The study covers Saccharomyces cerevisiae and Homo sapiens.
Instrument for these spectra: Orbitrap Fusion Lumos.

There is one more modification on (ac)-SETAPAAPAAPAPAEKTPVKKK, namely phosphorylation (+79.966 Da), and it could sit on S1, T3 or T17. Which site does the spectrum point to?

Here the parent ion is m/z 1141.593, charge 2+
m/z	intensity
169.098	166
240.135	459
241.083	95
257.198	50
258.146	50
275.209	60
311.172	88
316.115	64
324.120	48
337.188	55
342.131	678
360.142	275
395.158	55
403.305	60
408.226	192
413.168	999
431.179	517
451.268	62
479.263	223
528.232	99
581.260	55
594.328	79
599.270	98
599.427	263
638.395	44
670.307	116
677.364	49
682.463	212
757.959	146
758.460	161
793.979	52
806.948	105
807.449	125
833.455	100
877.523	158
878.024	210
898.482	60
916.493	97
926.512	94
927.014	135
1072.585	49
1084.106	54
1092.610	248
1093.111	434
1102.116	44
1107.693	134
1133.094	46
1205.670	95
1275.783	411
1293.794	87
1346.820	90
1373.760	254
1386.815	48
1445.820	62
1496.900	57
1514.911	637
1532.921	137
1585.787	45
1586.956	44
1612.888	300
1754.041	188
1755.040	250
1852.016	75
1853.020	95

Evidence: b3 at 360.142, b4 at 431.179 and y15 at 1612.888. Fits T17. Does not fit T3. T17, not S1, is consistent with b3 at 360.142, b4 at 431.179 and y15 at 1612.888. The site turns out to be T17: (ac)-SETAPAAPAAPAPAEKT(ph)PVKKK.

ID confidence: 99%
Peaks accounted for: 275.209 [y2], 403.305 [y3], 599.427 [y5], 1205.670 [y10], 1373.760 [y12], 1612.888 [y15], 806.948 [y15^2], 1852.016 [y18], 926.512 [y18^2], 360.142 [b3], 431.179 [b4], 528.232 [b5], 599.270 [b6], 670.307 [b7], 257.198 [y2-18], 682.463 [y6-98], 1107.693 [y10-98], 1275.783 [y12-98], 638.395 [y12-98^2], 1346.820 [y13-98], 1514.911 [y15-98], 757.959 [y15-98^2], 833.455 [y16-18^2], 1754.041 [y18-98], 877.523 [y18-98^2], 241.083 [b2-18], 342.131 [b3-18], 413.168 [b4-18], 581.260 [b6-18], 1585.787 [b17-98], 1092.610 [p-98^2], 1133.094 [p-17^2], 169.098 [internal-AP], 240.135 [internal-APA], 258.146 [internal-EK], 311.172 [internal-APAA], 337.188 [internal-PAAP], 408.226 [internal-PAAPA], 479.263 [internal-PAAPAA], 594.328 [internal-PAPAEK], 758.460 [y15-98^2 isotope], 807.449 [y15^2 isotope], 878.024 [y18-98^2 isotope], 927.014 [y18^2 isotope], 1093.111 [p-98^2 isotope], 1755.040 [y18-98 isotope], 1853.020 [y18 isotope]